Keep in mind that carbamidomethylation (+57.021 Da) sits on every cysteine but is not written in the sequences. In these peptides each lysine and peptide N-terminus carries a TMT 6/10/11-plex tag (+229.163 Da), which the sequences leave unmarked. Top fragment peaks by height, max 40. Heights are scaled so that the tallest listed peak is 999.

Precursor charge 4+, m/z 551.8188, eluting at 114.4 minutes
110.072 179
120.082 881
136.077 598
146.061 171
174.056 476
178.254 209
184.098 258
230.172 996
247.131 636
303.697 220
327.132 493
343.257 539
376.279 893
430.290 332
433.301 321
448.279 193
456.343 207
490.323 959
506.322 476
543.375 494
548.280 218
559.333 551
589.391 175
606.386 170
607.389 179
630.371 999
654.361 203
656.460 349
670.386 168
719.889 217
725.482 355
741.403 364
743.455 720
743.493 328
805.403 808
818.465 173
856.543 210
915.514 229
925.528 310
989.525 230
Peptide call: SLEALLTFNAPGGDVNK
ID confidence: 0.99
Chemical formula: C93[13C]8H164N22[15N]2O30; Explained intensity: 46%; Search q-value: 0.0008; Source protein: FAD:protein FMN transferase (Dhaf_1499, B8FP26); Protein positions: 97-113; Protein's organism: Desulfitobacterium hafniense; Measured neutral mass: 2203.246 Da
Annotation:
imm. F 120.082
intact tag 230.172
int(PGGD) 327.132
y1 376.279
b2 430.290
y2 490.323
b3 559.333
y3 589.391
b4 630.371
b5 743.455
y6 818.465
b6 856.543
y7 915.514

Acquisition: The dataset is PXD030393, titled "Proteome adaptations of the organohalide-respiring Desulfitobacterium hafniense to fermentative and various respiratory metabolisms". The sample is from Desulfitobacterium hafniense DCB-2. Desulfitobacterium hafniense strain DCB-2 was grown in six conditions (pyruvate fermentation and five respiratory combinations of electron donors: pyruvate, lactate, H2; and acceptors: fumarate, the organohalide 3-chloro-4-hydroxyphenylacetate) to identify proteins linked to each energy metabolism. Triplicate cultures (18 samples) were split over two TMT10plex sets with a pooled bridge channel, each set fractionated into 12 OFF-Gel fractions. Conditions of this sample: strain: DCB-2; material: cells; extract: OFF-Gel peptide fraction; fraction: 01. Protein digestion was performed with trypsin. Spectra were recorded on Orbitrap Fusion Lumos using HCD fragmentation.